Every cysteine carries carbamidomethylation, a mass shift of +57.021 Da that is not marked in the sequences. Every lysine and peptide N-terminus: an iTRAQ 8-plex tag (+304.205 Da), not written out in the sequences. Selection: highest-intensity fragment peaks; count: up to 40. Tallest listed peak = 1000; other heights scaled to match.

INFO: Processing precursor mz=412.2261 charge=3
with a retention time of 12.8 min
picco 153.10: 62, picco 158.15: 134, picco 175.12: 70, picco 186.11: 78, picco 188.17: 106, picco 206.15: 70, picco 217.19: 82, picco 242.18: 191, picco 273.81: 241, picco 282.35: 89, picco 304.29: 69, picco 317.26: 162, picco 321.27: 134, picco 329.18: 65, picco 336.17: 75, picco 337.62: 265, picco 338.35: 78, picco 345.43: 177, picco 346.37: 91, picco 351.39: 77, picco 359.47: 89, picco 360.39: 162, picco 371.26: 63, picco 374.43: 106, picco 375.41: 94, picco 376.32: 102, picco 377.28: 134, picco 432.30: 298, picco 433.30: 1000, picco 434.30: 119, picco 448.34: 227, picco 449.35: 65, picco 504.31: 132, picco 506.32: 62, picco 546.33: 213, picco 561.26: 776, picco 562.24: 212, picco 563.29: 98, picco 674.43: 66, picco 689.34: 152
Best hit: QLQEDAAR 99%
PTMs: only the fixed ones
Calculated mass: 1233.6620 Da
Explained intensity: 53%
Neutral mass: 1233.656 Da
Residues whose order the peaks leave open: none
Peak identities: y1 (175.12), y3 (317.26), y4 (432.30), y5 (561.26), y6 (689.34), y6^2+ (345.43), b1 (433.30), b2 (546.33), b3 (674.43), y1-NH3 (158.15), y6-H2O^2+ (336.17), b1 isotope (434.30), y5 isotope (562.24)

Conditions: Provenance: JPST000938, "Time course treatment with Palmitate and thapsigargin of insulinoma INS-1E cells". Taxonomy: Rattus rattus. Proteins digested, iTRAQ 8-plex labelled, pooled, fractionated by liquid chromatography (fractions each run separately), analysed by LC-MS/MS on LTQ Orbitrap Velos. Conditions of this sample: material: INS-1E insulinoma cells; strain: INS-1E. Protein digestion was performed with trypsin. Instrument: LTQ Orbitrap Velos, CID. Fragments were measured at unit resolution, so match them within 0.5 m/z.